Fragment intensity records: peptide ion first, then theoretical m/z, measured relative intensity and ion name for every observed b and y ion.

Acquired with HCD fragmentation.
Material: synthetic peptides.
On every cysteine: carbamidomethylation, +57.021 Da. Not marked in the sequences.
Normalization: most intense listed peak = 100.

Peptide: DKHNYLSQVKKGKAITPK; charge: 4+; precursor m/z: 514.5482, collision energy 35
(147.113, 48) = y1
(191.098, 2) = b3 2+
(244.129, 19) = b2
(244.166, 100) = y2
(248.119, 6) = b4 2+
(329.218, 2) = y6 2+
(329.651, 17) = b5 2+
(345.213, 25) = y3
(357.241, 1) = y10 3+
(357.729, 2) = y7 2+
(381.188, 7) = b3
(386.193, 20) = b6 2+
(399.927, 2) = y11 3+
(421.777, 10) = y8 2+
(428.938, 13) = y12 3+
(429.709, 6) = b7 2+
(447.914, 3) = b11 3+
(458.297, 6) = y4
(466.633, 3) = y13 3+
(485.824, 18) = y9 2+
(493.738, 4) = b8 2+
(495.231, 12) = b4
(509.619, 12) = b13 3+
(520.987, 2) = y14 3+
(529.334, 15) = y5
(533.298, 4) = b14 3+
(535.358, 25) = y10 2+
(543.272, 2) = b9 2+
(559.002, 3) = y15 3+
(570.993, 3) = b15 3+
(599.388, 18) = y11 2+
(604.688, 43) = y16 3+
(637.027, 7) = b17 3+
(642.904, 69) = y12 2+
(647.386, 3) = y17 3+
(658.294, 16) = b5
(671.367, 2) = b11 2+
(699.446, 14) = y13 2+
(714.451, 14) = y7
(771.378, 4) = b6
(780.977, 3) = y14 2+
(837.999, 3) = y15 2+
(842.546, 10) = y8
(970.641, 4) = y9
(1069.709, 2) = y10

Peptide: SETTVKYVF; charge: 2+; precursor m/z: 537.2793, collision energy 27
(166.086, 100) = y1
(217.082, 82) = b2
(265.155, 10) = y2
(318.130, 13) = b3
(378.718, 1) = y6 2+
(405.206, 3) = b7 2+
(419.177, 3) = b4
(428.218, 3) = y3
(429.242, 4) = y7 2+
(454.740, 2) = b8 2+
(518.246, 10) = b5
(556.313, 22) = y4
(646.341, 6) = b6
(655.381, 20) = y5
(756.429, 21) = y6
(809.404, 48) = b7
(857.477, 52) = y7
(908.472, 43) = b8

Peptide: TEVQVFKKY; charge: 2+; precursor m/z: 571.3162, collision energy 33
(182.081, 8) = y1
(231.098, 100) = b2
(310.176, 26) = y2
(330.166, 14) = b3
(406.737, 4) = y6 2+
(438.271, 15) = y3
(456.271, 20) = y7 2+
(458.225, 11) = b4
(480.779, 1) = b8 2+
(520.792, 5) = y8 2+
(557.293, 6) = b5
(585.340, 19) = y4
(684.408, 20) = y5
(704.361, 1) = b6
(812.466, 17) = y6
(911.535, 27) = y7
(960.551, 2) = b8
(1040.578, 2) = y8

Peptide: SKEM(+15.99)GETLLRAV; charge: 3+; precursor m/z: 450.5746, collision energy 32
(118.086, 3) = y1
(189.123, 2) = y2
(216.134, 6) = b2
(229.658, 1) = y4 2+
(286.200, 1) = y5 2+
(339.642, 2) = b6 2+
(345.177, 4) = b3
(345.224, 19) = y3
(390.166, 2) = b7 2+
(458.309, 100) = y4
(492.212, 4) = b4
(549.234, 6) = b5
(571.393, 39) = y5
(672.440, 35) = y6
(678.276, 5) = b6
(779.324, 7) = b7
(801.483, 2) = y7
(858.504, 2) = y8

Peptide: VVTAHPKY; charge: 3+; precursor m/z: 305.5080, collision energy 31
(182.081, 19) = y1
(199.144, 7) = b2
(204.118, 2) = y3 2+
(272.648, 22) = y4 2+
(308.166, 8) = y5 2+
(310.176, 12) = y2
(358.690, 12) = y6 2+
(407.229, 100) = y3
(544.288, 11) = y4
(615.325, 12) = y5
(716.373, 25) = y6

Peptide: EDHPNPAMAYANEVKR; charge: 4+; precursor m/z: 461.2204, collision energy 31
(175.119, 24) = y1
(266.166, 2) = y4 2+
(297.119, 11) = b5 2+
(303.214, 8) = y2
(323.188, 6) = y5 2+
(345.646, 7) = b6 2+
(358.706, 20) = y6 2+
(382.136, 13) = b3
(402.282, 12) = y3
(417.217, 3) = y11 3+
(440.238, 60) = y7 2+
(475.756, 47) = y8 2+
(531.325, 9) = y4
(533.268, 2) = y14 3+
(541.277, 59) = y9 2+
(576.795, 6) = y10 2+
(593.231, 100) = b5
(645.368, 30) = y5
(716.405, 53) = y6
(761.321, 16) = b7
(879.468, 36) = y7
(950.505, 18) = y8